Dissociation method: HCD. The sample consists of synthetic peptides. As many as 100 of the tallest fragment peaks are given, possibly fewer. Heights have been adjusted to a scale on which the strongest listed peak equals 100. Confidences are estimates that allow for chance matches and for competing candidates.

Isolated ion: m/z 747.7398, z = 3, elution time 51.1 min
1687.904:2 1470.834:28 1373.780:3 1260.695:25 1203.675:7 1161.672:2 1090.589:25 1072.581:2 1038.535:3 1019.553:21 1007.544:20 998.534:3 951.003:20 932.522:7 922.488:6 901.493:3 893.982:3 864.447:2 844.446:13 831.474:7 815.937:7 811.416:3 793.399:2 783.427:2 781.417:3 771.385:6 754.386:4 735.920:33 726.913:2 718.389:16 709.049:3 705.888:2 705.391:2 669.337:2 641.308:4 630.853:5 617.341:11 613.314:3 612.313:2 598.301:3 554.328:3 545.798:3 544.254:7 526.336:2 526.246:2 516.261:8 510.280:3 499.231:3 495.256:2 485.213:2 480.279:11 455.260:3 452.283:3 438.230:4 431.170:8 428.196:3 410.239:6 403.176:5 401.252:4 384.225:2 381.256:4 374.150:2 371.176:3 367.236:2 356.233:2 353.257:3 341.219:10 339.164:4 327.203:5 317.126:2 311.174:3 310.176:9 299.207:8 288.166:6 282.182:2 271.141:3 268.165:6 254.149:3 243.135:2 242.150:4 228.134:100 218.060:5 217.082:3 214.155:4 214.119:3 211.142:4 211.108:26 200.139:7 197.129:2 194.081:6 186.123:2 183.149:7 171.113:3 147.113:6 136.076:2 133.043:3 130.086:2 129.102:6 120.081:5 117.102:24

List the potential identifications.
{"VQLGGVGC(cam)PLGLASTITHGLYK": "confident"}

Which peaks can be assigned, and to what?
129.102: y1-H2O | 130.086: y1-NH3 | 133.043: imm C(cam) | 136.076: imm Y | 147.113: y1 | 171.113: internal LG | 183.149: internal PL-CO | 200.139: a2 | 211.108: b2-NH3 | 211.142: internal PL | 214.119: internal GGV | 214.155: internal QL-CO | 218.060: internal GC(cam) | 228.134: b2 | 242.150: internal QL | 268.165: internal PLG | 271.141: internal GGVG | 310.176: y2 | 317.126: internal VGC(cam) | 327.203: internal LGGV | 341.219: b3 | 371.176: internal C(cam)PL | 374.150: internal GVGC(cam) | 428.196: internal GC(cam)PL | 455.260: b5 | 480.279: y4 | 510.280: y9²⁺ | 526.336: a6 | 545.798: y10²⁺ | 554.328: b6 | 617.341: y5 | 630.853: y12²⁺ | 718.389: y6 | 726.913: y14-H2O²⁺ | 735.920: y14²⁺ | 771.385: b8 | 815.937: y15²⁺ | 831.474: y7 | 844.446: y16²⁺ | 893.982: y17²⁺ | 922.488: y18²⁺ | 932.522: y8 | 951.003: y19²⁺ | 998.534: y20-H2O²⁺ | 1007.544: y20²⁺ | 1019.553: y9 | 1038.535: b11 | 1072.581: y10-H2O | 1090.589: y10 | 1203.675: y11 | 1260.695: y12 | 1373.780: y13 | 1470.834: y14

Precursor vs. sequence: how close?
The theoretical m/z is 747.7402, which gives an error of -0.5 ppm.

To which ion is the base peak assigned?
m/z 228.134 = b2; the first 2 residues (VQ), charge 1+.

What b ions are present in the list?
b2, b3, b5, b6, b8 and b11.

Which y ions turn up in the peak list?
y1, y2, y4, y5, y6, y7, y8, y9, y10, y11, y12, y13, y14, y15, y16, y17, y18, y19 and y20.